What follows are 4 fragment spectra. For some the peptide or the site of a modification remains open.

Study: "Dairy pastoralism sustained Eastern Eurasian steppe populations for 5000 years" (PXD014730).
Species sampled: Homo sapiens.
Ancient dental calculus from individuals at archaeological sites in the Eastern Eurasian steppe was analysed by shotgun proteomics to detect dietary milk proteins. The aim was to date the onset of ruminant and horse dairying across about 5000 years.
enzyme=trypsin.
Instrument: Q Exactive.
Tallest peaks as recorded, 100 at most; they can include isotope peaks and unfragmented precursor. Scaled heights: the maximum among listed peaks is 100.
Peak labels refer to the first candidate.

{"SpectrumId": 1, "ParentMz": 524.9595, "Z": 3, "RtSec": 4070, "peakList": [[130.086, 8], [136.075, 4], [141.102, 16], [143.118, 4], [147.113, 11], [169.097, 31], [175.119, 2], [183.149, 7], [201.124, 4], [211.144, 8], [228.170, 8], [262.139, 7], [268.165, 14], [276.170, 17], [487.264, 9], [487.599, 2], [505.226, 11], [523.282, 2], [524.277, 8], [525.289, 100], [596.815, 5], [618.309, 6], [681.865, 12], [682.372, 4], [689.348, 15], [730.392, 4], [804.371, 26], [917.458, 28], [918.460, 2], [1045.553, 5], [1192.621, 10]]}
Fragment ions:
- 147.113: y(1)
- 262.139: y(2)
- 505.226: y(4)
- 618.309: y(5)
- 689.348: y(6)
- 804.371: y(7)
- 917.458: y(8)
- 1045.553: y(9)
- 523.282: y(9) 2+
- 1192.621: y(10)
- 596.815: y(10) 2+
- 681.865: y(12) 2+
- 730.392: y(13) 2+
- 487.264: y(13) 3+
- 211.144: b(2)
- 130.086: y(1)-NH3
- 183.149: a(2)
- 141.102: int. PA-CO
- 169.097: int. PA
- 268.165: int. PAV
- 276.170: int. FK
- 487.599: y(13) 3+ isotope
- 682.372: y(12) 2+ isotope
- 918.460: y(8) isotope
Hits:
  IPAVFKIDALNEN[Deamidated]K | very high
Formula: C72H117N17O22
Calculated mass: 1571.8559 Da
Bonds covered: 11 of 13

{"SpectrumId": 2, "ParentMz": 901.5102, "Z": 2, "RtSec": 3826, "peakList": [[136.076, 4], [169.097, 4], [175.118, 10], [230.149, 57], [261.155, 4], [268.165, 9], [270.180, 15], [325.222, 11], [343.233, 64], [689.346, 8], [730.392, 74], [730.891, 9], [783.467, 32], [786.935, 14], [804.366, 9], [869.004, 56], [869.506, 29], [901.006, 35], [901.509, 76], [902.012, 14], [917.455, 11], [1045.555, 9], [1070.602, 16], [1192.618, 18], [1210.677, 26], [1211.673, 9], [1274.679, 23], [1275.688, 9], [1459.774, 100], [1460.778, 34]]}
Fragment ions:
- 261.155: y(2)
- 689.346: y(6)
- 804.366: y(7)
- 917.455: y(8)
- 1045.555: y(9)
- 1192.618: y(10)
- 1459.774: y(13)
- 730.392: y(13) 2+
- 786.935: y(14) 2+
- 230.149: b(2)
- 343.233: b(3)
- 325.222: b(3)-H2O
- 901.509: prec 2+
- 169.097: int. PA
- 268.165: int. PAV
- 730.891: y(13) 2+ isotope
- 902.012: prec 2+ isotope
- 1460.778: y(13) isotope
Hits:
  TKIPAVFKIDALN[Deamidated]ENK | moderate
  TKIPAVFKIDALNEN[Deamidated]K | very low
The site of the modification is ambiguous.

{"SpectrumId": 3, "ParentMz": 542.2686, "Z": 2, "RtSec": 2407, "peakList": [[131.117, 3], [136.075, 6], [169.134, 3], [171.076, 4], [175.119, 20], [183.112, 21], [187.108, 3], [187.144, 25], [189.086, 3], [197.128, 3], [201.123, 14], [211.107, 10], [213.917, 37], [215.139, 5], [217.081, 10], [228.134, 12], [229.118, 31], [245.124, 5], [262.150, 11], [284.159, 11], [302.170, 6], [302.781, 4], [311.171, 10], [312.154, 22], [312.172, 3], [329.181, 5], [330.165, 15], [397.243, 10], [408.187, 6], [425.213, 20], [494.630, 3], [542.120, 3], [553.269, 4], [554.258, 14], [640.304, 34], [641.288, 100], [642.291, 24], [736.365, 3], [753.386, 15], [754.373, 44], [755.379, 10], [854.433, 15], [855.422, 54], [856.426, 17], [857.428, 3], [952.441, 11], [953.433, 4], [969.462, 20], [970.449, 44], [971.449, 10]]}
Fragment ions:
- 175.119: y(1)
- 262.150: y(2)
- 425.213: y(3)
- 554.258: y(4)
- 641.288: y(5)
- 754.373: y(6)
- 855.422: y(7)
- 970.449: y(8)
- 229.118: b(2)
- 330.165: b(3)
- 245.124: y(2)-NH3
- 408.187: y(3)-NH3
- 736.365: y(6)-H2O
- 952.441: y(8)-H2O
- 211.107: b(2)-H2O
- 312.154: b(3)-H2O
- 201.123: a(2)
- 302.170: a(3)
- 187.144: int. TL-CO
- 189.086: int. N[Deamidated]T-CO
- 197.128: int. TL-H2O
- 215.139: int. TL
- 217.081: int. N[Deamidated]T
- 136.075: immonium Y
- 642.291: y(5) isotope
- 755.379: y(6) isotope
- 856.426: y(7) isotope
- 857.428: y(7) 2nd isotope
- 971.449: y(8) isotope
Hits:
  LN[Deamidated]TLSQ[Deamidated]YSR | high
Formula: C46H74N12O18
Calculated mass: 1082.5244 Da
Bonds covered: 8 of 8

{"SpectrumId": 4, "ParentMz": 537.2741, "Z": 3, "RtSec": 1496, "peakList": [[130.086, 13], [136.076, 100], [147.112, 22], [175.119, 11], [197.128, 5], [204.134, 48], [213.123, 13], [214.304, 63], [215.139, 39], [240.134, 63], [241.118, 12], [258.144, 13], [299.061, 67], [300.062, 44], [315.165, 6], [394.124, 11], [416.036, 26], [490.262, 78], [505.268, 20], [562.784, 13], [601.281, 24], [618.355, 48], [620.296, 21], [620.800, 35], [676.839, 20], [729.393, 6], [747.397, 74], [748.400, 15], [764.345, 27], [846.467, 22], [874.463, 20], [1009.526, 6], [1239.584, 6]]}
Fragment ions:
- 147.112: y(1)
- 204.134: y(2)
- 490.262: y(5)
- 618.355: y(6)
- 747.397: y(7)
- 846.467: y(8)
- 1009.526: y(9)
- 505.268: y(9) 2+
- 562.784: y(10) 2+
- 1239.584: y(11)
- 620.296: y(11) 2+
- 676.839: y(12) 2+
- 258.144: b(2)
- 601.281: b(5)
- 764.345: b(6)
- 130.086: y(1)-NH3
- 315.165: y(3)-NH3
- 729.393: y(7)-H2O
- 240.134: b(2)-H2O
- 241.118: b(2)-NH3
- 394.124: int. N[Deamidated]DY
- 136.076: immonium Y
- 748.400: y(7) isotope
Hits:
  KQ[Deamidated]IN[Deamidated]DYVEKGTQGK | very high
Formula: C69H112N18O26
Calculated mass: 1608.7995 Da
Bonds covered: 10 of 13